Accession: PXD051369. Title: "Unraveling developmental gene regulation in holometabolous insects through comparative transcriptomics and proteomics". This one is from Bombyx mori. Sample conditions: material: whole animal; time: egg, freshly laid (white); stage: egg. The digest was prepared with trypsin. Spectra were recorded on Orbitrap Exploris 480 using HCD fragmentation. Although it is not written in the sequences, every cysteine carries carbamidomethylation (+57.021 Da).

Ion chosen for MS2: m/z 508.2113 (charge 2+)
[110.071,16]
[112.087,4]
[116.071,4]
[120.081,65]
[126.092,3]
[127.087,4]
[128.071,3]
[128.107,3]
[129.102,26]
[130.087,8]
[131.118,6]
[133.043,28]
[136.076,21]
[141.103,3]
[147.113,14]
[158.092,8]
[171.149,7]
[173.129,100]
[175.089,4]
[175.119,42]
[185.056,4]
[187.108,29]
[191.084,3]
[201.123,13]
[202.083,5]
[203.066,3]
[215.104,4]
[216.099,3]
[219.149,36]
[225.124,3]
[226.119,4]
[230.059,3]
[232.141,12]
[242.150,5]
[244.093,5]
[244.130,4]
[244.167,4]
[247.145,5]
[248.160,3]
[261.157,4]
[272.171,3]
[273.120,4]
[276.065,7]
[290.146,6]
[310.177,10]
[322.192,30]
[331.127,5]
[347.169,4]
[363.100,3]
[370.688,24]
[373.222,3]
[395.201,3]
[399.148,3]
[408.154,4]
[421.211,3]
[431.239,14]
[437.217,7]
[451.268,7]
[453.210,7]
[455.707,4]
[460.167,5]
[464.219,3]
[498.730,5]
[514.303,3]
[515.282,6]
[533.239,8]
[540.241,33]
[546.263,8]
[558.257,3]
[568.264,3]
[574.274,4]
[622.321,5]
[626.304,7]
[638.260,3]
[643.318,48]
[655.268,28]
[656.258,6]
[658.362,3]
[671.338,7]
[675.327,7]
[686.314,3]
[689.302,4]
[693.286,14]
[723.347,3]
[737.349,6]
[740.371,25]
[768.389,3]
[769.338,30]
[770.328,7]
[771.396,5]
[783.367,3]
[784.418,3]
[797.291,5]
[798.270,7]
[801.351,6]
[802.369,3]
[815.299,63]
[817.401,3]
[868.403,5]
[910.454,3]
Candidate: SLCDSYDR, near certain
Molecular formula: C40H62N12O17S | Precursor error: +0.4 ppm | Bonds covered: 6 of 7
What each peak is:
112.087  Imm-R-NH3
133.043  Imm-C(cam)
136.076  Imm-Y
158.092  y1-NH3
173.129  a2
175.119  y1
201.123  b2
273.120  y2-NH3
290.146  y2
363.100  internal CDS
399.148  y6-H2O++
408.154  y6++
453.210  y3
540.241  y4
655.268  y5
797.291  y6-H2O
798.270  y6-NH3
815.299  y6